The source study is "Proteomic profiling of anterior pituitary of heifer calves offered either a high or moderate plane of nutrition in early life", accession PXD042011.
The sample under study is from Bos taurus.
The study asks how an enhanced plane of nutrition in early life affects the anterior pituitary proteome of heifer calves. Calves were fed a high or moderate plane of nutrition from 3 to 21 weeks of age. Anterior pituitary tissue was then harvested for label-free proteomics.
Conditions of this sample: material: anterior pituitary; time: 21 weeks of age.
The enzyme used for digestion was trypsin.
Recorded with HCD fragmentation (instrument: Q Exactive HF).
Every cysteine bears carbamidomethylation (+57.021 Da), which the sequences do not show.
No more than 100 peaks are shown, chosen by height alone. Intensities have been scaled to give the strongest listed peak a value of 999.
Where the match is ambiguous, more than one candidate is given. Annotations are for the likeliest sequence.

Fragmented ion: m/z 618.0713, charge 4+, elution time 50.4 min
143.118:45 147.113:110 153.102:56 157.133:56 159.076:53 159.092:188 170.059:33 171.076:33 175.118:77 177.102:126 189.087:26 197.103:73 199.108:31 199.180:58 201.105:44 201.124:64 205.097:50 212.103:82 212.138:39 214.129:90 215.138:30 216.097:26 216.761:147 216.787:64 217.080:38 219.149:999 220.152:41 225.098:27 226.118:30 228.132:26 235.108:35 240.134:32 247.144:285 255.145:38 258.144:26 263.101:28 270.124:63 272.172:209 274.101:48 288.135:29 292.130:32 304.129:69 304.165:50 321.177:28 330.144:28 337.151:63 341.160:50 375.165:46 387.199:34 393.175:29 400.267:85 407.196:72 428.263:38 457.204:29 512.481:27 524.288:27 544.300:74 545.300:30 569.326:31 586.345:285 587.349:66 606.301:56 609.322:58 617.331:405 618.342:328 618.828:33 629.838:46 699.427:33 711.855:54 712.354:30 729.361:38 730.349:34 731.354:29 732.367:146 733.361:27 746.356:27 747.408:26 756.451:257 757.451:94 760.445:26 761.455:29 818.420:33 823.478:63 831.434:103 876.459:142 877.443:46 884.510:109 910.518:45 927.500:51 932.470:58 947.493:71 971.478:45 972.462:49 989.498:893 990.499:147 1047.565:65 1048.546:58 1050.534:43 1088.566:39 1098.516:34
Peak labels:
175.118  y_1 +R
272.172  y_2 +P
400.267  y_3 +K
586.345  y_4 +W
699.427  y_5 +I
756.451  y_6 +G
884.510  y_7 +Q
1047.565  y_8 +Y
524.288  y_8(2+)
629.838  y_10(2+) +PN
971.478  y_16(2+)
214.129  b_2 +GR
606.301  b_10(2+)
711.855  b_12(2+) +PN
733.361  b_18(3+)
255.145  y_2-17
569.326  y_4-17
197.103  b_2-17
375.165  int PNY
428.263  int IWK
159.092  W immonium
587.349  y_4 iso1
712.354  b_12(2+) iso1
757.451  y_6 iso1
ID: GRWKPPM[+15.9949]IDNPNYQGIWKPR - fairly high, 95%
Elemental formula: C113H169N33O28S; Calculated mass: 2468.2536 Da; Precursor mass error: +1.0 ppm; Matched intensity: 24%; Cleavages seen: 11 of 19; Protein: Calnexin (CANX, A7Z066); Residues: 382-401; Neutral mass: 2468.256 Da
Likely interfering peptide: FVGTVDPIMEK, 2+, precursor 618.32. Ions: y_1 147.113, b_2 247.144, b_3 304.165, y_3 407.196, y_5 617.331, y_8 932.470, y_9 989.498, y_10 1088.566